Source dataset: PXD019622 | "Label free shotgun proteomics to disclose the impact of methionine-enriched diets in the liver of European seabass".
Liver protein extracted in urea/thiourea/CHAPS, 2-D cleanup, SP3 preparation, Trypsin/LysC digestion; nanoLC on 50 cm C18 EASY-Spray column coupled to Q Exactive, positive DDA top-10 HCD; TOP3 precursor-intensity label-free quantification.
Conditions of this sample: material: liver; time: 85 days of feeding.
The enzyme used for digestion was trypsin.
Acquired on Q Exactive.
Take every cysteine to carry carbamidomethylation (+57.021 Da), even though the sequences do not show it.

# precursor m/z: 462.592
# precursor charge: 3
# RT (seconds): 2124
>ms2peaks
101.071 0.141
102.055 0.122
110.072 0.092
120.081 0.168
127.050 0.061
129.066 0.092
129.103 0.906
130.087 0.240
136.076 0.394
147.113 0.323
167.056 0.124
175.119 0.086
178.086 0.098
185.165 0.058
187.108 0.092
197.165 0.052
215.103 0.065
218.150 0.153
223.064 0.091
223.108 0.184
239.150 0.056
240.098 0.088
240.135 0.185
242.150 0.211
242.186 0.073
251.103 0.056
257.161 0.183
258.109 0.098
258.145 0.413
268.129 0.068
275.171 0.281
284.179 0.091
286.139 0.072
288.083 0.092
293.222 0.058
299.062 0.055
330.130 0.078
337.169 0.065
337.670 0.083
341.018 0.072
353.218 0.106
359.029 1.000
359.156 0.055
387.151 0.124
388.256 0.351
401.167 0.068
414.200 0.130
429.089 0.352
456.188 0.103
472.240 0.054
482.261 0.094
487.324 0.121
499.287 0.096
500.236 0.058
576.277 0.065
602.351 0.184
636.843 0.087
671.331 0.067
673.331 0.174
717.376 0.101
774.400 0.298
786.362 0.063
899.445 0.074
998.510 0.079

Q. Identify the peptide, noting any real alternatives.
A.
  IKEQLGDDVIQK | 0.99

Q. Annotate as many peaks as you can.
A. 101.07: Q immonium, 102.06: E immonium, 129.10: y1-H2O, 130.09: y1-NH3, 147.11: y1, 242.19: b2, 257.16: y2-H2O, 258.15: y2-NH3, 275.17: y2, 286.14: int. LGD, 288.08: int. GDD, 330.13: int. DDV, 353.22: b3-H2O, 387.15: int. GDDV, 388.26: y3, 401.17: int. LGDD, 414.20: int. QLGD, 482.26: b4-NH3, 487.32: y4, 499.29: b4, 602.35: y5, 636.84: y11 2+, 717.38: y6, 774.40: y7, 899.45: b8, 998.51: b9

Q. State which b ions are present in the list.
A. b2, b4, b8 and b9.

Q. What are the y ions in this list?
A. y1, y2, y3, y4, y5, y6, y7 and y11.